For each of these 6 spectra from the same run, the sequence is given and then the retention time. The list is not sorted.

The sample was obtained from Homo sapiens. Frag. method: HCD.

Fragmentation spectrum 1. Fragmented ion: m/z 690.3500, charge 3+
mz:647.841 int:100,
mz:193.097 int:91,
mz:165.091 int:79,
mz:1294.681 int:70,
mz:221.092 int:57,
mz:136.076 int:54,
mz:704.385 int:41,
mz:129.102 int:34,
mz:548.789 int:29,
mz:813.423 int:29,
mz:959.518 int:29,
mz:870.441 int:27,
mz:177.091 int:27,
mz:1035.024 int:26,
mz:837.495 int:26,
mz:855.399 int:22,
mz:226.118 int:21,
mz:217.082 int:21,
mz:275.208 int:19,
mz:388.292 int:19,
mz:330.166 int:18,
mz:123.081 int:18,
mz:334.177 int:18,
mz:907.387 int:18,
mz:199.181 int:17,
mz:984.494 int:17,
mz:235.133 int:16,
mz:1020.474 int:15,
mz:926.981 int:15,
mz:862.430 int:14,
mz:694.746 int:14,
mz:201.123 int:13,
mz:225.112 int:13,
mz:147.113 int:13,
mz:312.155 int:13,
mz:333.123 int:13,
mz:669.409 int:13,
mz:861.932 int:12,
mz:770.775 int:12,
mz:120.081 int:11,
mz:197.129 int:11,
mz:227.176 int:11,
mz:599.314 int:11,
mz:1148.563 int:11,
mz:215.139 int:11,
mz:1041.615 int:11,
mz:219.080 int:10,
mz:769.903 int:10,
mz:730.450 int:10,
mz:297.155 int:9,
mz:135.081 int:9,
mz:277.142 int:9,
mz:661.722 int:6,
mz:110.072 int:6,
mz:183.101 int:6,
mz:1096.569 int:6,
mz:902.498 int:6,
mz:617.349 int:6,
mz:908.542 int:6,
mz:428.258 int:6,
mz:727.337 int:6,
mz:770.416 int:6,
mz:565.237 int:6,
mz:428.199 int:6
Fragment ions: 110.072 Imm-H | 129.102 y1-H2O | 147.113 y1 | 217.082 b2 | 219.080 internal-SM | 275.208 y2 | 312.155 b3-H2O | 330.166 b3 | 333.123 internal-NSM | 388.292 y3 | 548.789 y10^2 | 565.237 internal-PTHGGD | 599.314 y11^2 | 647.841 y12^2 | 704.385 y13^2 | 730.450 y6 | 769.903 y14^2 | 813.423 y15^2 | 855.399 b8-NH3 | 861.932 y16-NH3^2 | 862.430 y16-NH3^2 M+1 | 870.441 y16^2 | 902.498 y8 | 926.981 y17^2 | 959.518 y9 | 984.494 y18^2 | 1035.024 precursor^2 | 1096.569 y10 | 1294.681 y12
Rank 1: TDLNSMIPTHGGDINDIKK - secure
Recorded at 48.5 min

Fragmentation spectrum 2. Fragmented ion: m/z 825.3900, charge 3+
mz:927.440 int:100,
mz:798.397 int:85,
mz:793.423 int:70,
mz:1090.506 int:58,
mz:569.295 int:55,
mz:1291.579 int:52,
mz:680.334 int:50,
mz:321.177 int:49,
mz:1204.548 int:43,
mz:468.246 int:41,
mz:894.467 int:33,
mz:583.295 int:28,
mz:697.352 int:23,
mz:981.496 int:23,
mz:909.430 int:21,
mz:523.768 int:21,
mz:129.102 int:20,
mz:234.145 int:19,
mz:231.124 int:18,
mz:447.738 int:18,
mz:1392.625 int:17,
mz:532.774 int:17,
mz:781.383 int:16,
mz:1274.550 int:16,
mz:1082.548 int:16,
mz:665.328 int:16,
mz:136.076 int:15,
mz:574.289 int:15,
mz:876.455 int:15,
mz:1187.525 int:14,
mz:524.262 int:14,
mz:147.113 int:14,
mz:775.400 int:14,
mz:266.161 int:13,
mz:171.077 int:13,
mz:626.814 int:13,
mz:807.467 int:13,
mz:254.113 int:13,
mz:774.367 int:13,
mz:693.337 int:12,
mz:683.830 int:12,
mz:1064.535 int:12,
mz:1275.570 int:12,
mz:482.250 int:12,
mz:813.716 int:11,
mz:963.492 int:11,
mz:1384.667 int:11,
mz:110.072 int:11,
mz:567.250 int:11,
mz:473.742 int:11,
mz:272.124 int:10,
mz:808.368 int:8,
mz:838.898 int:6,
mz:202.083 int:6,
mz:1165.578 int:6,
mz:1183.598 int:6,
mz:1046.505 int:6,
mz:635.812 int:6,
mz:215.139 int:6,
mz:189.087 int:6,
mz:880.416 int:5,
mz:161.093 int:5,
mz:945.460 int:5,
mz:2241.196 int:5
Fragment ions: 110.072 Imm-H | 129.102 y1-H2O | 136.076 Imm-Y | 147.113 y1 | 161.093 y3^2 | 171.077 internal-TS-H2O | 189.087 internal-TS | 202.083 internal-SN | 215.139 internal-IT | 234.145 y2 | 266.161 b2 | 321.177 y3 | 447.738 b8^2 | 468.246 y4 | 482.250 b9-H2O^2 | 532.774 b10-H2O^2 | 567.250 b5 | 569.295 y5 | 583.295 b11-H2O^2 | 626.814 b12-H2O^2 | 635.812 b12^2 | 680.334 b6 | 683.830 b13-H2O^2 | 697.352 y6 | 774.367 b14^2 | 793.423 b7 | 798.397 y7 | 838.898 b15^2 | 876.455 b8-H2O | 880.416 b16-H2O^2 | 894.467 b8 | 909.430 y8-H2O | 927.440 y8 | 945.460 y17-H2O^2 | 963.492 b9-H2O | 981.496 b9 | 1064.535 b10-H2O | 1082.548 b10 | 1090.506 y9 | 1165.578 b11-H2O | 1183.598 b11 | 1187.525 y10-NH3 | 1204.548 y10 | 1274.550 y11-NH3 | 1291.579 y11 | 1384.667 b13 | 1392.625 y12
Rank 1: KHGDEIITSTTSNYETQTFSSK - probable
Recorded at 37.7 min

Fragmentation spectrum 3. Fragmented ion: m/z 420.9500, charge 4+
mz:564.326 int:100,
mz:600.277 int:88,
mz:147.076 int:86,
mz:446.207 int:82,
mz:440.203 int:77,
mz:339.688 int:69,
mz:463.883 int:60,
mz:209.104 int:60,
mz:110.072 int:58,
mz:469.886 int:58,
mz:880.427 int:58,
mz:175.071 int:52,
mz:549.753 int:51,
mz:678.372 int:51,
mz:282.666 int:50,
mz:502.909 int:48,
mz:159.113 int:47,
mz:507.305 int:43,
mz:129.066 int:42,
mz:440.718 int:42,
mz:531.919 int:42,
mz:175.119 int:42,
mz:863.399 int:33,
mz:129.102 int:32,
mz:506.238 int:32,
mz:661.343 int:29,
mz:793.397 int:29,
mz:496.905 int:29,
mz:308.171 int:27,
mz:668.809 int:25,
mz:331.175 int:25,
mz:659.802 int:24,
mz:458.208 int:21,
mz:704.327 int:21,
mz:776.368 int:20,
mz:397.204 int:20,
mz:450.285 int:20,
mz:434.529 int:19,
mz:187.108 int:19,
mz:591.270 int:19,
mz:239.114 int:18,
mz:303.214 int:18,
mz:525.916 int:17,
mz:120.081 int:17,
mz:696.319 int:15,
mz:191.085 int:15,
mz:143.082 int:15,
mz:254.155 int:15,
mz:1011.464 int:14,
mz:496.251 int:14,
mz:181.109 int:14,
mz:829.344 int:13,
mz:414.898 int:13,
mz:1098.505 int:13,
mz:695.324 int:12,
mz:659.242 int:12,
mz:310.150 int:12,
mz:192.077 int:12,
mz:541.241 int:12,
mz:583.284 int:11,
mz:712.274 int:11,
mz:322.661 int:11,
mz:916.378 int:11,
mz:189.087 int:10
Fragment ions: 110.072 Imm-H | 120.081 Imm-F | 147.076 a2 | 159.113 internal-SV-CO | 175.071 b2 | 175.119 y1 | 181.109 internal-AH-CO | 187.108 internal-SV | 189.087 internal-TS | 209.104 internal-AH | 239.114 internal-HT | 254.155 y4^2 | 282.666 y5^2 | 303.214 y2 | 308.171 internal-VAH | 310.150 internal-AHT | 331.175 y6-NH3^2 | 339.688 y6^2 | 397.204 y7^2 | 440.718 y8^2 | 446.207 y12^3 | 450.285 y3 | 469.886 y13^3 | 502.909 y14^3 | 506.238 y9^2 | 507.305 y4 | 531.919 y15^3 | 541.241 y10-NH3^2 | 549.753 y10^2 | 564.326 y5 | 583.284 b6 | 591.270 y11-H2O^2 | 600.277 y11^2 | 659.802 y12-H2O^2 | 661.343 y6-NH3 | 668.809 y12^2 | 678.372 y6 | 695.324 y13-H2O^2 | 704.327 y13^2 | 776.368 y7-NH3 | 793.397 y7 | 863.399 y8-NH3 | 880.427 y8 | 1011.464 y9 | 1098.505 y10
Rank 1: SSVAHTSMSDNGGFKR - secure
Recorded at 29.1 min

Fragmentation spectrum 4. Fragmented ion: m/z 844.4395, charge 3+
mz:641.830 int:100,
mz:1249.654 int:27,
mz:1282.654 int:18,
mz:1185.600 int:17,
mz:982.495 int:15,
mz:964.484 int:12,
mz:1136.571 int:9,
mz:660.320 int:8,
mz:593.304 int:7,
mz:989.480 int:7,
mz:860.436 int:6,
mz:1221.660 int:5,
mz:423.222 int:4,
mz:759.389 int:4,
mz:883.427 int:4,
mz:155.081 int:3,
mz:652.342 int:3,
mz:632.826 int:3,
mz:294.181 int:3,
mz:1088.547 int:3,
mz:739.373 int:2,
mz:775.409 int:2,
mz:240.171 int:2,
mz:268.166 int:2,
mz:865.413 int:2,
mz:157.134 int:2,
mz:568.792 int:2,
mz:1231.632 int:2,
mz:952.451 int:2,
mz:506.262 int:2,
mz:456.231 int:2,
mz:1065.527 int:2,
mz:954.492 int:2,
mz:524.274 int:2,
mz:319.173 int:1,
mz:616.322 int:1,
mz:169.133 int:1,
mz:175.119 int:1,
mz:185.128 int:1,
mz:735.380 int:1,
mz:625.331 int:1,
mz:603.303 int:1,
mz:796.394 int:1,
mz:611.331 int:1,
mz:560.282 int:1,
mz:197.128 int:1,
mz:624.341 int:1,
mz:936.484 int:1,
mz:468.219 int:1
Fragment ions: 155.081 internal-PG | 157.134 a2 | 169.133 internal-VP-CO | 175.119 y1 | 185.128 b2 | 197.128 internal-VP | 268.166 internal-PGL | 294.181 internal-PPV | 319.173 y3 | 423.222 internal-PPVE | 456.231 y4 | 524.274 internal-PPVET | 568.792 b13^2 | 593.304 y11^2 | 603.303 y5 | 616.322 b14-H2O^2 | 625.331 b14^2 | 632.826 y12-H2O^2 | 641.830 y12^2 | 652.342 b7 | 660.320 y6 | 739.373 b8 | 759.389 y7 | 775.409 y15^2 | 796.394 b9 | 860.436 y8 | 865.413 b10-H2O | 883.427 b10 | 964.484 b11-H2O | 982.495 b11 | 989.480 y9 | 1088.547 y10 | 1136.571 b13 | 1185.600 y11 | 1221.660 a14 | 1231.632 b14-H2O | 1249.654 b14 | 1282.654 y12
Rank 1: ALSGSVHSGSVPGLPPVETVGFHGSR - secure
Recorded at 44.1 min

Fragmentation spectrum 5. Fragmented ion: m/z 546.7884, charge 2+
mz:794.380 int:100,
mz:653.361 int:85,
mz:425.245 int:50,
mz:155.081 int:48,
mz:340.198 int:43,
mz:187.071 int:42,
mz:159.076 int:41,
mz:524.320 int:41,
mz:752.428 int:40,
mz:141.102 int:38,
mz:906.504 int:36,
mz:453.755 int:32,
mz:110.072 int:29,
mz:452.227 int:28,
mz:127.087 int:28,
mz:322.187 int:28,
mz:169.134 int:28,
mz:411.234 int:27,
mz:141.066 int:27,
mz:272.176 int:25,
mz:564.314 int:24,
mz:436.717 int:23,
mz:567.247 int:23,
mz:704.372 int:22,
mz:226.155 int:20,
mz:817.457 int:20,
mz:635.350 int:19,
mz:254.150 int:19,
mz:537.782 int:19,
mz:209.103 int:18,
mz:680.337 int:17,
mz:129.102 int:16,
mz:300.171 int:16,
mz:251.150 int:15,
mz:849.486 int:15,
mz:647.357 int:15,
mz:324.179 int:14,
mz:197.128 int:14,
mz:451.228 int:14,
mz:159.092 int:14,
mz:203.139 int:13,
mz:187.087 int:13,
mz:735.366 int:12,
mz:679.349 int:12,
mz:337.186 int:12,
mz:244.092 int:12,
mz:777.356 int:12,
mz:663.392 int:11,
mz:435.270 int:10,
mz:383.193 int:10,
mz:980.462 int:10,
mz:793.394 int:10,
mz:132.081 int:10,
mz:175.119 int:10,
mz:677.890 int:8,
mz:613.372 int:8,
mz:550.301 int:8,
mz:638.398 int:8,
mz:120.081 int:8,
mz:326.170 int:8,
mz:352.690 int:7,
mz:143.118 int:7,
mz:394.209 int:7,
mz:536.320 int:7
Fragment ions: 110.072 Imm-H | 127.087 internal-GP-CO | 155.081 internal-GP | 159.076 a2 | 169.134 internal-PV-CO | 187.071 b2 | 197.128 internal-PV | 203.139 y2 | 209.103 internal-AH | 244.092 b3 | 251.150 internal-HL | 254.150 internal-GPV | 322.187 y3-H2O | 326.170 internal-PVE | 340.198 y3 | 383.193 internal-EGPV | 411.234 y4 | 425.245 y8^2 | 435.270 internal-LAHL | 436.717 b9-H2O^2 | 451.228 internal-ELAH | 453.755 y9^2 | 524.320 y5 | 537.782 precursor-H2O^2 | 635.350 y6-H2O | 653.361 y6 | 735.366 b8-H2O | 752.428 y7 | 849.486 y8 | 906.504 y9
Rank 1: GEGPVELAHLA - secure
Recorded at 44.7 min

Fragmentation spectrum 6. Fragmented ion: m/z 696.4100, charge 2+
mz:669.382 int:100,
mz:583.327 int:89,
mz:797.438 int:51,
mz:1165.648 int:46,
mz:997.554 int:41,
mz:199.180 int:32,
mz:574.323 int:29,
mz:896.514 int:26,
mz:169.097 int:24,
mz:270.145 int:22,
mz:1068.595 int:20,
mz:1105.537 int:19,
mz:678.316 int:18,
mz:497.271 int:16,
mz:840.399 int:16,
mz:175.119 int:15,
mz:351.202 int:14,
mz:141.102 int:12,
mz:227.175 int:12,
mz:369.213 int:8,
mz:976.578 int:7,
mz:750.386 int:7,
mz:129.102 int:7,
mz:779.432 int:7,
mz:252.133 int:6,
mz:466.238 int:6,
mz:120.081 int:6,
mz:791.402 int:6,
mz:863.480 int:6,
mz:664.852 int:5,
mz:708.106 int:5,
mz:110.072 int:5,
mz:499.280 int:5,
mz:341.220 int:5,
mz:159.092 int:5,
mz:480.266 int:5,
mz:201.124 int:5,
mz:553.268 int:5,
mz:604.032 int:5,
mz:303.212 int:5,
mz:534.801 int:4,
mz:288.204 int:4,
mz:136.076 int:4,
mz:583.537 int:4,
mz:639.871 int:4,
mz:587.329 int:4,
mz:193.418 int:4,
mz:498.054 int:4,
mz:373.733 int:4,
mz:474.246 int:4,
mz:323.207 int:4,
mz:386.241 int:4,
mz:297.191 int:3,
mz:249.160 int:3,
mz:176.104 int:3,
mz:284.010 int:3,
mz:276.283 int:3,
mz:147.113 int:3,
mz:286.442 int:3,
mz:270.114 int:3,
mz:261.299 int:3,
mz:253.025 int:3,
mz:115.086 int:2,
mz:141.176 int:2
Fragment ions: 110.072 Imm-H | 120.081 Imm-F | 141.102 internal-PA-CO | 169.097 internal-PA | 175.119 y1 | 199.180 a2 | 201.124 internal-TV | 227.175 b2 | 252.133 internal-PAT-H2O | 270.145 internal-PAT | 288.204 y2 | 369.213 internal-PATV | 497.271 internal-PATVQ | 499.280 y8^2 | 534.801 y9^2 | 574.323 y10-H2O^2 | 583.327 y10^2 | 639.871 y11^2 | 669.382 y5 | 797.438 y6 | 896.514 y7 | 997.554 y8 | 1068.595 y9 | 1165.648 y10
Rank 1: LLPATVQPFHLR - secure
Recorded at 46.6 min